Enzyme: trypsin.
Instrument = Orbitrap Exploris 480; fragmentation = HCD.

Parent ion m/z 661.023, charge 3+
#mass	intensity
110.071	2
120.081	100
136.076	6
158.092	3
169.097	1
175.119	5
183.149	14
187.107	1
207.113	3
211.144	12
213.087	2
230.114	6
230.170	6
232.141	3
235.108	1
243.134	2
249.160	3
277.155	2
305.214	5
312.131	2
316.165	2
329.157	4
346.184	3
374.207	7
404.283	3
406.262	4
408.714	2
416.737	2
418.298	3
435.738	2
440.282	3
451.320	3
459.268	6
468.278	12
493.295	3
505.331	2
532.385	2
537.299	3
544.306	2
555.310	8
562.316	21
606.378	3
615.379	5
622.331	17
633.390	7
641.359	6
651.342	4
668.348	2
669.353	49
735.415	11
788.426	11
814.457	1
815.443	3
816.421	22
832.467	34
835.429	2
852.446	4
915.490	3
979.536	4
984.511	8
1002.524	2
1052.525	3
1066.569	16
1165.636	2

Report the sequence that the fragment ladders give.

The precursor, m/z 661.023 with charge state 3+, has neutral mass 1980.047 Da.

With water plus a proton (19.018) as the starting point, the y ladder from the C-terminus reads:
y1 175.119: +156.101 = R
y2 232.141: +57.022 = G
y3 346.184: +114.043 = N
y4 459.268: +113.084 = L/I
y5 622.331: +163.063 = Y
y6 735.415: +113.084 = L/I
y7 832.467: +97.052 = P
y8 979.536: +147.069 = F
y9 1066.569: +87.033 = S
y10 1165.636: +99.067 = V
Intact peptide (MH+) less the final y ion: 815.42 = an unassigned stretch

b-ion ladder, read starting at the N-terminus, from a single proton (1.007):
b1 468.278: +467.271 = Y with the terminal +304.21
b2 555.310: +87.032 = S
b3 669.353: +114.043 = N
b4 816.421: +147.068 = F
b5 915.490: +99.069 = V
b6 1002.524: +87.034 = S

Sequence matched: (tmtpro)-YSNFVSFPLYLNGR (theoretical mass 1980.043 Da). These steps cannot tell L from I.

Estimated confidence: confident
Fragment matches: 175.119 [y1] | 232.141 [y2] | 346.184 [y3] | 459.268 [y4] | 622.331 [y5] | 735.415 [y6] | 832.467 [y7] | 416.737 [y7²⁺] | 979.536 [y8] | 1066.569 [y9] | 1165.636 [y10] | 468.278 [b1] | 555.310 [b2] | 669.353 [b3] | 816.421 [b4] | 915.490 [b5] | 1002.524 [b6] | 158.092 [y1-NH3] | 329.157 [y3-NH3] | 815.443 [y7-NH3] | 537.299 [b2-H2O] | 651.342 [b3-H2O] | 984.511 [b6-H2O] | 440.282 [a1] | 641.359 [a3] | 788.426 [a4] | 169.097 [internal-VS-H2O] | 183.149 [internal-PL-CO] | 187.107 [internal-VS] | 207.113 [internal-SF-CO] | 211.144 [internal-PL] | 235.108 [internal-SF] | 249.160 [internal-LY-CO] | 277.155 [internal-LY] | 374.207 [internal-PLY] | 120.081 [immonium F] | 136.076 [immonium Y] | 305.214 [cleaved tag]